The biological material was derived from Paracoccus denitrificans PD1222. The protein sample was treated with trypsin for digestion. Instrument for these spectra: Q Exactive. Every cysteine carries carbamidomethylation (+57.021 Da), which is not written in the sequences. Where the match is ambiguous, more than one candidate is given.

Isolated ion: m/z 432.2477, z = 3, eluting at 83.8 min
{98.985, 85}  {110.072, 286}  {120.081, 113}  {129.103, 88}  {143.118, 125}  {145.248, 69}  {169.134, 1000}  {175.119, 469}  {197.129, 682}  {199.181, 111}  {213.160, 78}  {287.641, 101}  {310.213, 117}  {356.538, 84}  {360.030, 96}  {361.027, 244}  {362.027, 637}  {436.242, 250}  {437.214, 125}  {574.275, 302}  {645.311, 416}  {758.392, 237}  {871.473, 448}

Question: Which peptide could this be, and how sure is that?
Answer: GGIPVLLAHFDR
How sure: firm, 99%

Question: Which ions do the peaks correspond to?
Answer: immonium H = 110.072, immonium F = 120.081, int(PV-CO) = 169.134, y1 = 175.119, int(PV) = 197.129, int(VL) = 213.160, y4^2 = 287.641, int(IPV) = 310.213, y9^3 = 356.538, y7^2 = 436.242, y3 = 437.214, y4 = 574.275, y5 = 645.311, y6 = 758.392, y7 = 871.473